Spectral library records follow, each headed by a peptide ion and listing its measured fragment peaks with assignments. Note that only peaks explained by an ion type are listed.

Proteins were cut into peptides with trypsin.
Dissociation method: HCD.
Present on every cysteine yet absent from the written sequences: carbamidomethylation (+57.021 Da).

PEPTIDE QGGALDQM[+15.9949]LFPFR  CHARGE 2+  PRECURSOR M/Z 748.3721
175.119 <28> [y1]
186.088 <12> [b2]
296.136 <10> [b4-H2O]
297.119 <27> [b4-NH3]
402.213 <15> [y3-NH3]
410.205 <13> [b5-NH3]
419.240 <100> [y3]
524.249 <18> [b6-H2O]
566.310 <37> [y4]
679.392 <17> [y5]
739.364 <22> [prec-H2O 2+]
762.433 <15> [y6-CH4SO]
826.427 <14> [y6]
890.486 <35> [y7-CH4SO]
954.486 <12> [y7]
1005.518 <36> [y8-CH4SO]
1069.514 <21> [y8]
1118.598 <11> [y9-CH4SO]
1119.598 <13> [y9-CH4SO M+1]
1182.602 <12> [y9]
1246.663 <11> [y11-CH4SO]
Certainty: high, 99%

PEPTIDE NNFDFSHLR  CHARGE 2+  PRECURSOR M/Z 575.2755
175.119 <43> [y1]
201.099 <7> [a2]
212.067 <32> [b2-NH3]
229.093 <54> [b2]
288.203 <20> [y2]
330.184 <8> [y5 2+]
359.135 <8> [b3-NH3]
425.259 <25> [y3]
512.292 <57> [y4]
566.763 <8> [prec-NH3 2+]
659.359 <97> [y5]
774.385 <100> [y6]
921.461 <66> [y7]
Certainty: high, 99%

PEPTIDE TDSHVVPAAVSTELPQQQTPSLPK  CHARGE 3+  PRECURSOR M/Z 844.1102
226.118 <16> [internal PQ]
226.154 <8> [y2-H2O]
240.134 <7> [internal PAA]
244.165 <51> [y2]
339.202 <8> [internal LPQ]
354.176 <14> [internal PQQ]
439.721 <25> [b9 2+]
441.170 <10> [b4]
482.234 <10> [internal PQQQ]
489.255 <21> [b10 2+]
512.246 <6> [a5]
523.767 <10> [b11-H2O 2+]
532.772 <8> [b11 2+]
540.240 <32> [b5]
541.336 <38> [y5]
553.801 <7> [y10-NH3 2+]
562.308 <39> [y10 2+]
574.294 <8> [b12-H2O 2+]
583.281 <10> [internal PQQQT]
618.849 <7> [y11 2+]
619.352 <8> [y11 2+ M+1]
621.300 <7> [b6-H2O]
639.309 <71> [b6]
642.382 <12> [y6]
770.433 <10> [y7]
807.399 <12> [b8]
878.435 <59> [b9]
881.466 <13> [y8-NH3]
898.500 <12> [y8]
977.505 <25> [b10]
1026.548 <7> [y9]
1123.609 <100> [y10]
1236.688 <11> [y11]
1294.623 <16> [b13]
1407.709 <21> [b14]
Certainty: high, 99%

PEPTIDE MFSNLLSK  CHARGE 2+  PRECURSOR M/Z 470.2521
147.113 <17> [y1]
199.180 <14> [internal LL-CO]
202.082 <30> [internal SN]
216.134 <5> [y2-H2O]
227.174 <4> [internal LL]
228.132 <4> [internal NL]
234.144 <26> [y2]
251.121 <100> [a2]
279.118 <4> [b2]
315.166 <53> [internal SNL]
347.228 <29> [y3]
349.153 <10> [internal FSN]
428.252 <3> [internal SNLL]
460.311 <18> [y4]
574.355 <10> [y5]
643.379 <3> [y6-H2O]
661.387 <90> [y6]
790.448 <5> [y7-H2O]
808.453 <56> [y7]
Certainty: high, 99%

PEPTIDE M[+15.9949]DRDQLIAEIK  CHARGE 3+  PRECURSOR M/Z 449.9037
147.112 <72> [y1]
185.128 <13> [internal IA]
201.086 <14> [b3-H2O 2+]
242.186 <8> [y2-H2O]
260.196 <64> [y2]
314.171 <54> [internal IAE]
371.226 <11> [y3-H2O]
460.276 <100> [y4]
534.192 <9> [b4]
573.358 <68> [y5]
598.256 <17> [b5-CH4SO]
662.253 <75> [b5]
711.339 <13> [b6-CH4SO]
775.345 <34> [b6]
Certainty: high, 99%